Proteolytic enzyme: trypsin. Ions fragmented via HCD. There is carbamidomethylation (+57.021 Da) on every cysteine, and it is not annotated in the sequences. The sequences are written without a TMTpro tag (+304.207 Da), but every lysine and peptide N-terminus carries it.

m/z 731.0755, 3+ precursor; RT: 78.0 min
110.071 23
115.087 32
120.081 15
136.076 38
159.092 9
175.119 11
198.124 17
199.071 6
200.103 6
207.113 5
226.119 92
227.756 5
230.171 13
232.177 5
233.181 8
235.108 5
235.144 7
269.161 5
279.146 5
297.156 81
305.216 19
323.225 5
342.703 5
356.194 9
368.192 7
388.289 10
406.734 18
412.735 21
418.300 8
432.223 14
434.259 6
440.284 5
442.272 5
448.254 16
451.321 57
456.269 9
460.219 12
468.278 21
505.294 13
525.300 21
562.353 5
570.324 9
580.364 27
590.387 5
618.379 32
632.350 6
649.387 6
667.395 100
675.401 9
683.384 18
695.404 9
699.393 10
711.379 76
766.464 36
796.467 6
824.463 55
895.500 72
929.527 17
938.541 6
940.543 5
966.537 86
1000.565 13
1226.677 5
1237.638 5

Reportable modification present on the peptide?
No, nothing to report.

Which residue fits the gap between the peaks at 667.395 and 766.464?
The residue mass of valine (V) is 99.068, which matches the gap of 99.069.

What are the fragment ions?
451.321 y1 +K
580.364 y2 +E
667.395 y3 +S
766.464 y4 +V
929.527 y5 +Y
1000.565 y6 +A
468.278 b1 +Y
525.300 b2 +G
711.379 b3 +W
824.463 b4 +L
895.500 b5 +A
966.537 b6 +A
562.353 y2-H2O
649.387 y3-H2O
440.284 a1
683.384 a3
796.467 a4
938.541 a6
198.124 internal-PQ-CO
200.103 internal-QA
207.113 internal-AY-CO
226.119 internal-PQ
235.108 internal-AY
297.156 internal-APQ
368.192 internal-AAPQ
460.219 internal-PQAY
136.076 imm. Y
159.092 imm. W
305.216 intact tag

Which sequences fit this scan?
YGWLAAPQAYVSEK [secure]

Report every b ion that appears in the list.
b1, b2, b3, b4, b5 and b6.

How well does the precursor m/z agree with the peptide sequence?
The theoretical value, m/z 731.0730, yields a relative error of +3.5 ppm.